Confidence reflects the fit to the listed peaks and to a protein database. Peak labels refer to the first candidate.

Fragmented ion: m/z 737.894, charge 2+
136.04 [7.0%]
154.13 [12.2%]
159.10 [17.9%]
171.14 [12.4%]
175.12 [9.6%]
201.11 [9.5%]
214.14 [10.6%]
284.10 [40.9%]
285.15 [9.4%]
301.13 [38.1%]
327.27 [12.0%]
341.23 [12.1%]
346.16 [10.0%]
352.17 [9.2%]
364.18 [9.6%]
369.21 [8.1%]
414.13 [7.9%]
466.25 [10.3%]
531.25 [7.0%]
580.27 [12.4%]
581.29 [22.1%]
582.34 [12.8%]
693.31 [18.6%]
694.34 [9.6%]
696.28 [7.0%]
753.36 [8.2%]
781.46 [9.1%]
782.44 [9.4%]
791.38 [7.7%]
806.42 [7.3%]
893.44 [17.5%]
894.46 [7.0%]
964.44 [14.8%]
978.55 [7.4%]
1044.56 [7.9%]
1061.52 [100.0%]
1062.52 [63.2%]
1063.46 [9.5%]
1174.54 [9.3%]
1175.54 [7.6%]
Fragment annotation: {"y10": 1061.52, "y10 iso1": 1062.52, "b2-NH3": 284.10, "b2": 301.13, "y6": 693.31, "y8": 893.44, "y9": 964.44, "b5": 582.34, "y5": 580.27, "y2-H2O": 214.14, "y4": 466.25, "y6 iso1": 694.34, "y1": 175.12, "b7": 782.44, "y11": 1174.54, "y10-NH3": 1044.56, "b3": 414.13, "y11 iso1": 1175.54, "y7": 806.42, "y10(2+)": 531.25, "imm Y": 136.04, "y8 iso1": 894.46}
What it could be:
* WNLPASIINAYGR | firm
PTMs: none | Theoretical neutral mass: 1473.7728 Da | Share of listed intensity explained: 69% | Backbone bonds with an ion: 9 of 12 | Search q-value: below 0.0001 | Order not fixed by the main ion series: W1-N2, A10-G12

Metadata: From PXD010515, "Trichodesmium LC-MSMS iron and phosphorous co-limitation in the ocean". Material from Trichodesmium erythraeum IMS101 was analysed. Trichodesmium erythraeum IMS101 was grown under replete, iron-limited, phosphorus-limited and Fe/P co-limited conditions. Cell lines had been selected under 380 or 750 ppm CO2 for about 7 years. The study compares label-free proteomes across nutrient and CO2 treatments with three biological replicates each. Recorded for this sample: strain: IMS101. The protease here was trypsin. Spectrometer: Orbitrap Fusion. Fragments were measured at unit resolution, so match them within 0.5 m/z.